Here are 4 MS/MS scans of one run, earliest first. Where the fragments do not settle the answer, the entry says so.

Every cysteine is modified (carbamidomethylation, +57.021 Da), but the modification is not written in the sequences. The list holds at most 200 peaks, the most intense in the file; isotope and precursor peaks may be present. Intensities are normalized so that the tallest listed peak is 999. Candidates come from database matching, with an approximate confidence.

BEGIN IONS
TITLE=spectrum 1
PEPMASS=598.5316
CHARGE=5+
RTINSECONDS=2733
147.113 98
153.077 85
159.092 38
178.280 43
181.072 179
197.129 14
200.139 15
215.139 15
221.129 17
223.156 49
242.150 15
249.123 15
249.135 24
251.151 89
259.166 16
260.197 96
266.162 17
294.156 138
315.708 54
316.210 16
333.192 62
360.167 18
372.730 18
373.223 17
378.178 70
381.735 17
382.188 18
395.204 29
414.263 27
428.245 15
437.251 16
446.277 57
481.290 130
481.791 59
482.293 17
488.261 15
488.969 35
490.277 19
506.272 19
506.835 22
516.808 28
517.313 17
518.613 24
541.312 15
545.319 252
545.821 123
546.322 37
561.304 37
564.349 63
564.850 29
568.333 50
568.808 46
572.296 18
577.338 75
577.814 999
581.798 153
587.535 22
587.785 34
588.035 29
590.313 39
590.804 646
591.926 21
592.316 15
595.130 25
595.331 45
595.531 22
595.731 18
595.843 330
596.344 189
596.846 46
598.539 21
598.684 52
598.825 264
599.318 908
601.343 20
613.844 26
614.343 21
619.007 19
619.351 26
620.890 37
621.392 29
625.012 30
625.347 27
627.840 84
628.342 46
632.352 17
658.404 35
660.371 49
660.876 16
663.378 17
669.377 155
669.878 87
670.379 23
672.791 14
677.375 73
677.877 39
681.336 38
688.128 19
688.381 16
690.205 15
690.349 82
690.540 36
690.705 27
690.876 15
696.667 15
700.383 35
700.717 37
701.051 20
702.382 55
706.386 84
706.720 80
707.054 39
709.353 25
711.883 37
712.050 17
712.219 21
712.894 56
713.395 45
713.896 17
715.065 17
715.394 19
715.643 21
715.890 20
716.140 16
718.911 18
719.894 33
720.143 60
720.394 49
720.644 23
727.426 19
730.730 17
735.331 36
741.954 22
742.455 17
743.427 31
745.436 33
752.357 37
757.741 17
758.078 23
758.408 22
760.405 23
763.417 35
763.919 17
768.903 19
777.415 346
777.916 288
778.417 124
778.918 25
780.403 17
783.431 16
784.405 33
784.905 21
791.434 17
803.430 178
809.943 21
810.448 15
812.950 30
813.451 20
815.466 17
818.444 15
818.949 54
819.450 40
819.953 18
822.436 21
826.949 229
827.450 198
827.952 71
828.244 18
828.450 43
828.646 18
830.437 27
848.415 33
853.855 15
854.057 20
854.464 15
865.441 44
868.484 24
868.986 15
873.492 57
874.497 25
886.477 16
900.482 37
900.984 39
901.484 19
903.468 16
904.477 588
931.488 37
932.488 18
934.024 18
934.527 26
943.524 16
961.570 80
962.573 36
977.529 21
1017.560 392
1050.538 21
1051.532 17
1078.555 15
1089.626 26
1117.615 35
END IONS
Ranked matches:
- IQRFLSQPFQVAEVFTGHM[Oxidation]GKLVPLK with an M+2 precursor, long shot, 35%
- IQRFLSQPFQ[Deamidated]VAEVFTGHM[Oxidation]GKLVPLK with an M+1 precursor, long shot, 10%
Either deamidation, or the instrument picked a heavier isotope.
Assignments, taking the likeliest candidate:
b4: 545.32
y1: 147.11
y2: 260.20
b7: 873.49
b4+i: 546.32
b5: 658.40
b9: 1117.62
b6: 745.44
y15-H2O²⁺: 812.95
a9: 1089.63
b7+i: 874.50
y15-H2O²⁺+i: 813.45
b6-H2O: 727.43
y12-H2O²⁺: 663.38
b6²⁺: 373.22
b7²⁺: 437.25
b7-H2O²⁺: 428.25
b2: 242.15

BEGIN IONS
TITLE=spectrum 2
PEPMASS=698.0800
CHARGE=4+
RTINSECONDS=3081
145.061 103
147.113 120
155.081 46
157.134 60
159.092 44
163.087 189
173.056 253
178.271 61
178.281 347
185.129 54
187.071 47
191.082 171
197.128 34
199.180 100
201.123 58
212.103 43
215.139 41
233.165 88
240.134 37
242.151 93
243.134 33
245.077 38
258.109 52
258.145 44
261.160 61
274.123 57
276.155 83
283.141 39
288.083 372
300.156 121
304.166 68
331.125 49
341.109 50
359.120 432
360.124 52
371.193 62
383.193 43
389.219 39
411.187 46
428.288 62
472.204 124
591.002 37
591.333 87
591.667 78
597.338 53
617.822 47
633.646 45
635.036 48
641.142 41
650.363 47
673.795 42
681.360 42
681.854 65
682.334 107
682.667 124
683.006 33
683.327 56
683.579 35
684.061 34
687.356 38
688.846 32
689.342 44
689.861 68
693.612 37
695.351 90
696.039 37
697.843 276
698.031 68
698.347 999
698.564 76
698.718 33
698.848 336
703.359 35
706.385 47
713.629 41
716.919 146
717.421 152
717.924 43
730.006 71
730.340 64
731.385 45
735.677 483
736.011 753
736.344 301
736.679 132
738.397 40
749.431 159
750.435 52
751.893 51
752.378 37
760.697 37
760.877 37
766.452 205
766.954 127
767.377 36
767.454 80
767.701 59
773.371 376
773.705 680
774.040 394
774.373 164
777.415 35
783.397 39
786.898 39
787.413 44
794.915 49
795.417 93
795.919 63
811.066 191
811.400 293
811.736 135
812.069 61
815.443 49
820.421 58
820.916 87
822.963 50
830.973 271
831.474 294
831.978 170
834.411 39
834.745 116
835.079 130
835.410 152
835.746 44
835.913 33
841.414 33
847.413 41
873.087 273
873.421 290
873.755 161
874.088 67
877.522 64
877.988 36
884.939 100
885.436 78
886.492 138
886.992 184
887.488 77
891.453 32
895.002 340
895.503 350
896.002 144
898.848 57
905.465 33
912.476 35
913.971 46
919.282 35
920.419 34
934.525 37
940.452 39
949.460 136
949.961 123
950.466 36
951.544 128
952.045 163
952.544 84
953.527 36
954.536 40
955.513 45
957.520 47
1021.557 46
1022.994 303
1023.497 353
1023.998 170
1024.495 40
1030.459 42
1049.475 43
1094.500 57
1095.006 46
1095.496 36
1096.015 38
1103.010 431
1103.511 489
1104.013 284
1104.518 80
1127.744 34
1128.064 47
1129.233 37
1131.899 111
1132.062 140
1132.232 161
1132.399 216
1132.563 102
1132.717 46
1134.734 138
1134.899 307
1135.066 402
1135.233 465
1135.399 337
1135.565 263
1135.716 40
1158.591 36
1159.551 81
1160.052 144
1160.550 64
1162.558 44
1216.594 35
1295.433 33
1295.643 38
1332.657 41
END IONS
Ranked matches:
- [Carbamyl]-EDALICFEEHIRALEKEEEEEK, very likely, 85%
Assignments:
y17³⁺+i: 736.01
y18³⁺+i: 773.71
y17²⁺+i: 1103.51
y17³⁺: 735.68
b3: 359.12
y17²⁺: 1103.01
y18³⁺+2i: 774.04
y18³⁺: 773.37
b2: 288.08
y16²⁺+i: 1023.50
y16²⁺: 1022.99
y17³⁺+2i: 736.34
y19³⁺+i: 811.40
y21³⁺+i: 873.42
y17²⁺+2i: 1104.01
y21³⁺: 873.09
b1: 173.06
y19³⁺: 811.07
y16²⁺+2i: 1024.00
y18³⁺+3i: 774.37
y21³⁺+2i: 873.76
y20³⁺+2i: 835.41
y18²⁺+i: 1160.05
y15²⁺: 949.46
y19³⁺+2i: 811.74
y17³⁺+3i: 736.68
y20³⁺+i: 835.08
y16³⁺+i: 682.67
b4: 472.20
y15²⁺+i: 949.96
DAL internal: 300.16
y1: 147.11
y20³⁺: 834.75
y16³⁺: 682.33
a1: 145.06
y14²⁺: 884.94
y11²⁺: 695.35
y13²⁺+i: 820.92
y2: 276.16
y18²⁺: 1159.55
y17²⁺+3i: 1104.52
y14²⁺+i: 885.44
y21³⁺+3i: 874.09
y18²⁺+2i: 1160.55
y19³⁺+3i: 812.07
y13²⁺: 820.42
y17-NH3²⁺: 1094.50
b3+i: 360.12
y12²⁺: 751.89
b3-H2O: 341.11
a3: 331.13
y17-NH3²⁺+i: 1095.01
y9: 1162.56
y20³⁺+3i: 835.75
y2-H2O: 258.15
y16²⁺+3i: 1024.50
y15-H2O²⁺: 940.45
y15²⁺+2i: 950.47
y7: 920.42
y16³⁺+2i: 683.01

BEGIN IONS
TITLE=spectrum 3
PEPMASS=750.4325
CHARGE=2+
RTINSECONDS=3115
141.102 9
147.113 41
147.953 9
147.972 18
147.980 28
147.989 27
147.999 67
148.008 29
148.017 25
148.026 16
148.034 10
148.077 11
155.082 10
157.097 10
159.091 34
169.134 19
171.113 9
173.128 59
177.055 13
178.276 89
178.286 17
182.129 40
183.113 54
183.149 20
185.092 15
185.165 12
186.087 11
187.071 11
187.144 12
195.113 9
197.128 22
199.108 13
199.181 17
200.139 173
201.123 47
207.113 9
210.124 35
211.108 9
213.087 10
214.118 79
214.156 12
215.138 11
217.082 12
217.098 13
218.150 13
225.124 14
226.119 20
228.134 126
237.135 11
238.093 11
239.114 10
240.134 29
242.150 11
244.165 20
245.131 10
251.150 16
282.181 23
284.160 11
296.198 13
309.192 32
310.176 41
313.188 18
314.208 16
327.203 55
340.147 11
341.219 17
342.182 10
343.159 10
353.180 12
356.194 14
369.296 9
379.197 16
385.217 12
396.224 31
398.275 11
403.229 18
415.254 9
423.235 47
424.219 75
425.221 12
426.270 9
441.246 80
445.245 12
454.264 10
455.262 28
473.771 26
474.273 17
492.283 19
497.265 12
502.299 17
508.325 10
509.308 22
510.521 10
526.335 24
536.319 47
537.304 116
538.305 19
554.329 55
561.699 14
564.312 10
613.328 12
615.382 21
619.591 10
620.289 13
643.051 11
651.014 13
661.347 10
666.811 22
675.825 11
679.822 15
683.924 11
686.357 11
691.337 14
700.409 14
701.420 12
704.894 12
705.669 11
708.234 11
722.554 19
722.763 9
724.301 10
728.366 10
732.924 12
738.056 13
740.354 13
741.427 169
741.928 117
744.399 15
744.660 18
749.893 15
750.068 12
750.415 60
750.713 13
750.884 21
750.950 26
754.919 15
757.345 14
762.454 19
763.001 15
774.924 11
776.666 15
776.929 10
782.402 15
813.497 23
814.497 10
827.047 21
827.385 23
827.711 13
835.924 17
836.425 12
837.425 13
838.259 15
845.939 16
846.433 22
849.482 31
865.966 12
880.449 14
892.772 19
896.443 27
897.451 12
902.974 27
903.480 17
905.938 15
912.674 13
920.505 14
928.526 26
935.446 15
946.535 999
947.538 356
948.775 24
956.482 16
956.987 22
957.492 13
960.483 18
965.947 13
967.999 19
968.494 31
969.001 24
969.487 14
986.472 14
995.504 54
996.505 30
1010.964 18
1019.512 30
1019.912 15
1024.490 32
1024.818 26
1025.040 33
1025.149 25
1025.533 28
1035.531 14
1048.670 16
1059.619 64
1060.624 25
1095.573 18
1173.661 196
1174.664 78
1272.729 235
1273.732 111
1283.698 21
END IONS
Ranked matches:
- QVVNIPSFIVRLD, near certain, 99%
Assignments:
y8: 946.54
y8+i: 947.54
y11: 1272.73
y10: 1173.66
a2: 200.14
precursor-H2O²⁺: 741.43
b2: 228.13
precursor-H2O²⁺+i: 741.93
b5-NH3: 537.30
y11+i: 1273.73
b4: 441.25
VN internal: 214.12
y10+i: 1174.66
b4-NH3: 424.22
y9: 1059.62
b5: 554.33
b3: 327.20
b5-H2O: 536.32
b4-H2O: 423.24
b3-NH3: 310.18
b2-H2O: 210.12
b3-H2O: 309.19
y7: 849.48
y8-H2O: 928.53
y8²⁺: 473.77
y9+i: 1060.62
a5: 526.34
y5: 615.38
b5-NH3+i: 538.31
y6: 762.45
y3: 403.23
VVN internal: 313.19
y8²⁺+i: 474.27
y4: 502.30
PS internal: 185.09
PSFIVR internal: 700.41
y3-H2O: 385.22
b4-NH3+i: 425.22
IPSF internal: 445.25
PS-CO internal: 157.10
b2-NH3: 211.11
VVNI internal: 426.27

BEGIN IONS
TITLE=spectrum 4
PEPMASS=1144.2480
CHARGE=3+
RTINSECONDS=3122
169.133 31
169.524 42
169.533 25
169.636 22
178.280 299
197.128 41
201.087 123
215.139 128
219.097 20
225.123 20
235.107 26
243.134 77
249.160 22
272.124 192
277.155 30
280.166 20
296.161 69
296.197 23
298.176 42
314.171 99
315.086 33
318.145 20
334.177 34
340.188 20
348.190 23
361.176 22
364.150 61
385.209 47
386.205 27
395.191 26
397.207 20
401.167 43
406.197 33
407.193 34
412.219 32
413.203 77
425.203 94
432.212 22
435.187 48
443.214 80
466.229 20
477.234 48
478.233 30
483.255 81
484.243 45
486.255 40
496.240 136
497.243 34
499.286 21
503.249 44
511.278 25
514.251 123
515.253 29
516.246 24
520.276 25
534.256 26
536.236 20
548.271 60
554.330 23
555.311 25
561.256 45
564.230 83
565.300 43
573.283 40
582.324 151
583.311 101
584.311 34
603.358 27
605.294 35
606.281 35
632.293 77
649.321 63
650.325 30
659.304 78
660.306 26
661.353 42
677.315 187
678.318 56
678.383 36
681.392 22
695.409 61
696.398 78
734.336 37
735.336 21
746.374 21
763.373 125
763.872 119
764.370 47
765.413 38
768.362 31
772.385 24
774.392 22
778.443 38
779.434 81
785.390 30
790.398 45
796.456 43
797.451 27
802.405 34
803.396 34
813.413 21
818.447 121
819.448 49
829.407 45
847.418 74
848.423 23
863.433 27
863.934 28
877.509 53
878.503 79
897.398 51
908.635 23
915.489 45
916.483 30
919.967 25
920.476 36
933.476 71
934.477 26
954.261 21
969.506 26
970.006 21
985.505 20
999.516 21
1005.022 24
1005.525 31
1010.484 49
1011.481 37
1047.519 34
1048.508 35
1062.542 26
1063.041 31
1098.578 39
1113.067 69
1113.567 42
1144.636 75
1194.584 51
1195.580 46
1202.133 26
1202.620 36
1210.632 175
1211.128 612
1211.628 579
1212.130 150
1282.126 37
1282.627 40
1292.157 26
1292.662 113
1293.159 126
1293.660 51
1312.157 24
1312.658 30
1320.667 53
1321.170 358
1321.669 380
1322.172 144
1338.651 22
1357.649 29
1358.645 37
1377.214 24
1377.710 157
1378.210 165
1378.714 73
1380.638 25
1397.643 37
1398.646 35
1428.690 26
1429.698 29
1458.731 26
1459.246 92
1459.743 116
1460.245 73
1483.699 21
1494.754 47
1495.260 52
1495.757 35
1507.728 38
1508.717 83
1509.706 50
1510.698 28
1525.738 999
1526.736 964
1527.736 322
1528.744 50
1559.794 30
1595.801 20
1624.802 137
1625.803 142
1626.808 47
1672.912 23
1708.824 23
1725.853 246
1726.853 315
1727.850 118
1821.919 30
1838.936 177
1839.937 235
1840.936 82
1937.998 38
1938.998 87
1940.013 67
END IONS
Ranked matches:
- EIAEAYLGYPVTN[Deamidated]AVITVPAYFNDSQRQATK, very likely, 85%
Assignments:
y13: 1525.74
y13+i: 1526.74
y22²⁺: 1211.13
y22²⁺+i: 1211.63
y24²⁺+i: 1321.67
y24²⁺: 1321.17
y13+2i: 1527.74
y15+i: 1726.85
y15: 1725.85
y16+i: 1839.94
AEA internal: 272.12
b6: 677.32
y16: 1838.94
y25²⁺+i: 1378.21
y25²⁺: 1377.71
y22²⁺+2i: 1212.13
y24²⁺+2i: 1322.17
y14+i: 1625.80
y14: 1624.80
b5-H2O: 496.24
a2: 215.14
y23²⁺+i: 1293.16
y13²⁺: 763.37
AE internal: 201.09
b5: 514.25
y7: 818.45
y13²⁺+i: 763.87
y15+2i: 1727.85
y26²⁺+i: 1459.74
y23²⁺: 1292.66
PVTN[Deamidated]AV internal: 583.31
b3: 314.17
b4-H2O: 425.20
y26²⁺: 1459.25
y13-NH3: 1508.72
y16+2i: 1840.94
b4: 443.21
b6-H2O: 659.30
PVTN[Deamidated] internal: 413.20
b2: 243.13
b8: 847.42
y25²⁺+2i: 1378.71
y26²⁺+2i: 1460.25
y8: 933.48
b3-H2O: 296.16
y20²⁺: 1113.07
a6: 649.32
EAY internal: 364.15
b6+i: 678.32
y27²⁺+i: 1495.26
y10: 1194.58
y23²⁺+2i: 1293.66
y13+3i: 1528.74
y7+i: 819.45
b9: 1010.48
AEAY internal: 435.19
EAYL internal: 477.23
y13²⁺+2i: 764.37
y27²⁺: 1494.75
IAEA internal: 385.21
y14+2i: 1626.81
y10+i: 1195.58
PVTN[Deamidated]A internal: 484.24
b7: 790.40
b8-H2O: 829.41
y20²⁺+i: 1113.57
PVT internal: 298.18
PV internal: 197.13
a5: 486.26
y17: 1938.00
y13-H2O: 1507.73
b9+i: 1011.48
y11+i: 1358.65
y22-NH3²⁺: 1202.62
y16²⁺+i: 920.48
y27²⁺+2i: 1495.76
YLG internal: 334.18
PVTN[Deamidated]AV internal+i: 584.31
YLGY internal: 497.24
y9: 1047.52
y19²⁺+i: 1063.04
y18²⁺+i: 1005.53
PV-CO internal: 169.13
a6+i: 650.33
EAYL internal+i: 478.23
y24-H2O²⁺+i: 1312.66
y16-NH3: 1821.92
YL internal: 277.16
y12+i: 1429.70
b5+i: 515.25
y11: 1357.65
y15²⁺+i: 863.93
y15²⁺: 863.43
y5: 603.36
y17²⁺: 969.51
y19²⁺: 1062.54
b6-H2O+i: 660.31
y8+i: 934.48
y12: 1428.69
AY internal: 235.11
y16²⁺: 919.97
y24-H2O²⁺: 1312.16
y18²⁺: 1005.02
b7-H2O: 772.39
b8+i: 848.42
AYL internal: 348.19
y15-NH3: 1708.82
YL-CO internal: 249.16
y17²⁺+i: 970.01
GYP internal: 318.15
b2-H2O: 225.12
PVT-H2O internal: 280.17

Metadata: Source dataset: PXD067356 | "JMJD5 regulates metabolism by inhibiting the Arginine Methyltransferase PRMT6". Species in the dataset: Homo sapiens and Mus musculus. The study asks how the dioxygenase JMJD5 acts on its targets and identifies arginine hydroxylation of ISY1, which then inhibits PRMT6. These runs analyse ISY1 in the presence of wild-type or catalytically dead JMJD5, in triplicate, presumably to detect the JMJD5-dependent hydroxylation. Experimental condition: genotype: JMJD5 catalytically dead mutant. The peptides come from proteins digested with trypsin. Acquisition details: instrument Orbitrap Fusion Lumos, fragmentation HCD.